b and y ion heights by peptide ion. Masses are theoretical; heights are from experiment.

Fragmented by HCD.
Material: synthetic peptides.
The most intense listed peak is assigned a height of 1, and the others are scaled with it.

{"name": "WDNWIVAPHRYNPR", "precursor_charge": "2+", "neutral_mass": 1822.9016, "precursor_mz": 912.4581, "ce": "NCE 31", "data": [[175.119, 0.05, "y1"], [272.172, 0.11, "y2"], [302.114, 0.03, "b2"], [386.215, 0.02, "y3"], [416.156, 0.15, "b3"], [470.249, 0.02, "y7^2"], [505.768, 0.03, "y8^2"], [549.278, 0.04, "y4"], [555.302, 0.03, "y9^2"], [602.236, 0.06, "b4"], [611.844, 0.03, "y10^2"], [704.883, 0.05, "y11^2"], [705.379, 0.06, "y5"], [715.320, 0.03, "b5"], [761.905, 1.00, "y12^2"], [776.876, 0.01, "b12^2"], [814.388, 0.02, "b6"], [819.418, 0.02, "y13^2"], [825.402, 0.03, "b13^2"], [842.438, 0.01, "y6"], [939.491, 0.07, "y7"], [1010.528, 0.03, "y8"], [1109.596, 0.06, "y9"], [1222.680, 0.02, "y10"], [1275.638, 0.02, "b10"], [1438.702, 0.01, "b11"], [1552.744, 0.05, "b12"], [1649.797, 0.02, "b13"]]}

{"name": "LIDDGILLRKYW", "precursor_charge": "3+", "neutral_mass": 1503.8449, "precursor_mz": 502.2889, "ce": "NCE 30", "data": [[205.097, 0.07, "y1"], [227.175, 0.10, "b2"], [342.202, 0.01, "b3"], [368.160, 0.07, "y2"], [439.766, 0.05, "y6^2"], [496.255, 0.02, "y3"], [496.308, 0.01, "y7^2"], [514.251, 0.03, "b5"], [524.819, 0.25, "y8^2"], [582.332, 0.17, "y9^2"], [627.335, 0.01, "b6"], [639.846, 1.00, "y10^2"], [652.357, 0.06, "y4"], [696.388, 0.30, "y11^2"], [765.441, 0.11, "y5"], [878.525, 0.19, "y6"], [1048.630, 0.02, "y8"]]}

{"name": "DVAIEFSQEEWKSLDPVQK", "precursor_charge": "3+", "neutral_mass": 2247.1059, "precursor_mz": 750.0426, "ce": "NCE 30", "data": [[147.113, 0.08, "y1"], [215.103, 0.93, "b2"], [275.171, 0.21, "y2"], [286.140, 0.90, "b3"], [374.240, 0.04, "y3"], [399.224, 0.10, "b4"], [471.293, 1.00, "y4"], [528.266, 0.04, "b5"], [586.320, 0.11, "y5"], [679.851, 0.04, "y11^2"], [699.404, 0.05, "y6"], [743.880, 0.04, "y12^2"], [786.436, 0.21, "y7"], [787.396, 0.32, "y13^2"], [860.931, 0.43, "y14^2"], [914.531, 0.13, "y8"], [925.452, 0.58, "y15^2"], [981.994, 0.21, "y16^2"], [1017.513, 0.30, "y17^2"], [1100.610, 0.11, "y9"], [1229.652, 0.08, "y10"], [1358.695, 0.05, "y11"]]}

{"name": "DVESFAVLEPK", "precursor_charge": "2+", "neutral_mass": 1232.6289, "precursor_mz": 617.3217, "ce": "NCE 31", "data": [[147.113, 0.11, "y1"], [215.103, 1.00, "b2"], [244.166, 1.00, "y2"], [344.145, 0.32, "b3"], [373.208, 0.29, "y3"], [431.177, 0.13, "b4"], [486.292, 0.42, "y4"], [585.361, 0.34, "y5"], [649.283, 0.11, "b6"], [656.398, 0.61, "y6"], [748.351, 0.05, "b7"], [803.466, 0.34, "y7"], [890.498, 0.68, "y8"], [1019.541, 0.68, "y9"]]}

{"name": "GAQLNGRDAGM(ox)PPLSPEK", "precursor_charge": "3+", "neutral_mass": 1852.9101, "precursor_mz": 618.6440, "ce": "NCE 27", "data": [[129.066, 0.18, "b2"], [147.113, 0.11, "y1"], [257.124, 0.35, "b3"], [335.692, 0.03, "y6^2"], [370.208, 0.07, "b4"], [373.208, 0.14, "y3"], [384.219, 0.63, "y7^2"], [442.223, 0.03, "b9^2"], [457.736, 0.03, "y8^2"], [460.240, 0.09, "y4"], [470.733, 0.06, "b10^2"], [544.251, 0.11, "b11^2"], [573.324, 0.03, "y5"], [641.304, 0.02, "b13^2"], [657.330, 0.04, "y12^2"], [670.377, 0.20, "y6"], [685.840, 0.34, "y13^2"], [697.846, 0.03, "b14^2"], [741.362, 0.02, "b15^2"], [742.862, 0.87, "y14^2"], [767.430, 1.00, "y7"], [799.404, 0.97, "y15^2"], [812.401, 0.12, "b8"], [863.433, 0.14, "y16^2"], [883.438, 0.04, "b9"], [940.460, 0.10, "b10"], [1087.495, 0.18, "b11"]]}

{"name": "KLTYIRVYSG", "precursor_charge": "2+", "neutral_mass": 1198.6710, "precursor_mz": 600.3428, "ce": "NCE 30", "data": [[163.071, 0.05, "y2"], [242.186, 0.18, "b2"], [326.135, 0.02, "y3"], [343.234, 0.05, "b3"], [388.245, 0.01, "b6^2"], [437.779, 0.02, "b7^2"], [506.297, 0.02, "b4"], [519.311, 0.09, "b8^2"], [562.827, 0.05, "b9^2"], [581.304, 0.08, "y5"], [619.381, 0.01, "b5"], [694.388, 0.13, "y6"], [775.482, 0.01, "b6"], [857.452, 0.24, "y7"], [874.551, 0.02, "b7"], [958.499, 1.00, "y8"], [1037.614, 0.02, "b8"], [1071.583, 0.44, "y9"]]}

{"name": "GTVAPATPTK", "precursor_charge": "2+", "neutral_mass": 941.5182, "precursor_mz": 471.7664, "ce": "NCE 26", "data": [[159.076, 0.07, "b2"], [258.145, 0.25, "b3"], [259.153, 0.02, "y5^2"], [307.679, 0.28, "y6^2"], [329.182, 0.18, "b4"], [343.198, 0.05, "y7^2"], [345.213, 0.08, "y3"], [392.732, 0.03, "y8^2"], [446.261, 0.02, "y4"], [517.298, 0.02, "y5"], [614.351, 1.00, "y6"], [685.388, 0.39, "y7"], [784.456, 0.13, "y8"]]}

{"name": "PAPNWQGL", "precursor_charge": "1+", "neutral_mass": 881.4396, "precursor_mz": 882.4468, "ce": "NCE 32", "data": [[169.097, 0.10, "b2"], [317.182, 0.11, "y3"], [380.193, 0.21, "b4"], [503.261, 0.19, "y4"], [566.272, 0.19, "b5"], [694.331, 0.14, "b6"], [714.357, 1.00, "y6"], [785.394, 0.16, "y7"]]}

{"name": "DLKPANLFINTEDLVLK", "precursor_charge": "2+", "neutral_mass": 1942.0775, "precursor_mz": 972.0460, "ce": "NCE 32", "data": [[147.113, 0.38, "y1"], [229.118, 0.14, "b2"], [260.197, 0.77, "y2"], [357.213, 0.14, "b3"], [359.265, 0.26, "y3"], [454.266, 0.11, "b4"], [472.349, 0.34, "y4"], [525.303, 0.15, "b5"], [587.376, 0.16, "y5"], [614.340, 0.04, "b11^2"], [639.346, 0.20, "b6"], [678.862, 0.03, "b12^2"], [716.419, 0.10, "y6"], [736.375, 0.10, "b13^2"], [752.430, 0.18, "b7"], [792.917, 0.02, "b14^2"], [793.943, 0.24, "y14^2"], [817.467, 0.16, "y7"], [857.991, 0.33, "y15^2"], [899.499, 0.12, "b8"], [931.509, 0.46, "y8"], [1012.583, 0.12, "b9"], [1044.594, 0.38, "y9"], [1126.625, 0.04, "b10"], [1191.662, 0.51, "y10"], [1227.673, 0.02, "b11"], [1304.746, 0.18, "y11"], [1356.716, 0.05, "b12"], [1418.789, 0.16, "y12"], [1471.743, 0.14, "b13"], [1489.826, 0.11, "y13"], [1584.827, 0.05, "b14"], [1586.879, 1.00, "y14"], [1683.895, 0.03, "b15"], [1796.979, 0.01, "b16"]]}

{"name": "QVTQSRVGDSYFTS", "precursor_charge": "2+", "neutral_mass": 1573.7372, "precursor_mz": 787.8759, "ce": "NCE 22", "data": [[106.050, 0.01, "y1"], [207.098, 0.72, "y2"], [228.134, 0.48, "b2"], [329.182, 0.10, "b3"], [354.166, 0.38, "y3"], [457.241, 0.05, "b4"], [517.229, 0.07, "y4"], [529.765, 0.13, "b10^2"], [544.273, 0.03, "b5"], [604.261, 0.07, "y5"], [611.297, 0.50, "b11^2"], [674.312, 0.08, "y12^2"], [684.831, 0.83, "b12^2"], [700.374, 0.15, "b6"], [719.288, 0.03, "y6"], [735.355, 1.00, "b13^2"], [776.310, 0.10, "y7"], [799.442, 0.21, "b7"], [856.464, 0.05, "b8"], [875.378, 0.09, "y8"], [971.490, 0.14, "b9"], [1031.479, 0.08, "y9"], [1058.522, 0.14, "b10"], [1118.511, 0.13, "y10"], [1221.586, 0.41, "b11"], [1246.570, 0.08, "y11"], [1347.618, 0.41, "y12"], [1368.654, 0.25, "b12"]]}

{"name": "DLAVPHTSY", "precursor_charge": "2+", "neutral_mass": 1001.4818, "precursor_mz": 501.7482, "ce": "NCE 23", "data": [[182.081, 0.04, "y1"], [229.118, 0.61, "b2"], [300.155, 0.59, "b3"], [387.693, 0.03, "y7^2"], [399.224, 0.14, "b4"], [444.235, 0.02, "y8^2"], [507.220, 0.05, "y4"], [604.273, 1.00, "y5"], [703.341, 0.35, "y6"], [774.378, 0.86, "y7"], [821.415, 0.02, "b8"]]}

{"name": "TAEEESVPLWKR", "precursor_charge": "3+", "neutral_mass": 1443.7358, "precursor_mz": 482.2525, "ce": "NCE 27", "data": [[173.092, 0.55, "b2"], [175.119, 0.07, "y1"], [302.135, 0.07, "b3"], [303.214, 0.05, "y2"], [350.219, 0.55, "y5^2"], [399.753, 0.05, "y6^2"], [431.177, 0.04, "b4"], [443.269, 0.10, "y7^2"], [489.293, 0.13, "y3"], [507.790, 0.21, "y8^2"], [560.220, 0.02, "b5"], [572.311, 0.30, "y9^2"], [602.377, 0.07, "y4"], [636.833, 0.78, "y10^2"], [647.252, 0.04, "b6"], [672.351, 0.29, "y11^2"], [699.430, 1.00, "y5"], [798.498, 0.05, "y6"], [885.531, 0.10, "y7"], [1014.573, 0.06, "y8"]]}

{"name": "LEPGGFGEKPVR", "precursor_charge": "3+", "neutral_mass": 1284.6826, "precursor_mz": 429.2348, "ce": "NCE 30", "data": [[175.119, 0.10, "y1"], [186.124, 0.03, "y3^2"], [243.134, 0.21, "b2"], [274.187, 0.01, "y2"], [343.203, 0.04, "y6^2"], [371.240, 0.29, "y3"], [416.737, 0.06, "y7^2"], [445.248, 0.14, "y8^2"], [473.759, 0.47, "y9^2"], [499.335, 0.14, "y4"], [522.285, 1.00, "y10^2"], [628.378, 0.06, "y5"], [685.399, 0.25, "y6"], [832.468, 0.07, "y7"], [889.489, 0.10, "y8"], [946.510, 0.27, "y9"]]}